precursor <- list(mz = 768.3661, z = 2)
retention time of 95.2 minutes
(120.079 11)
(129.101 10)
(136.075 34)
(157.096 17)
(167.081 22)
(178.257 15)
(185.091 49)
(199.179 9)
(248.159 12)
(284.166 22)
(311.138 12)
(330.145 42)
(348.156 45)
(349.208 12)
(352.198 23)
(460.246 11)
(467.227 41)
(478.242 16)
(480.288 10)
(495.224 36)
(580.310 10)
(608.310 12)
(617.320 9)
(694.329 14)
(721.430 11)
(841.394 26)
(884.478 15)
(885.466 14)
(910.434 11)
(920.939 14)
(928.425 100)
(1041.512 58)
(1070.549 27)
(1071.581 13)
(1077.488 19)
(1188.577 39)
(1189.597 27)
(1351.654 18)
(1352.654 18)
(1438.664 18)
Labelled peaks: 928.425 is y8, 1041.512 is y9, 185.091 is b2, 348.156 is b3, 330.145 is b3-H2O, 467.227 is a4, 1188.577 is y10, 495.224 is b4, 136.075 is Y immonium, 841.394 is y7, 167.081 is b2-H2O, 1352.654 is y11 isotope, 1438.664 is y12, 1351.654 is y11, 157.096 is a2, 478.242 is y4, 694.329 is y6, 349.208 is y3, 608.310 is b5, 248.159 is y2, 311.138 is int YF, 460.246 is y4-H2O, 120.079 is F immonium, 129.101 is y1-H2O, 580.310 is a5
Shortlist:
* PSYFISFTDETTK - high, 99%
Modifications: none
Chemical formula: C71H102N14O24
Monoisotopic mass: 1534.7191 Da
Precursor error: -1.0 ppm
Intensity explained: 74%
Bond coverage: 10 of 12
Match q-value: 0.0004
Cleavage: one end was not made by the enzyme

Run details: Experimental condition: organism: Saccharomyces cerevisiae. The proteins were cleaved with trypsin. Fragmented using HCD.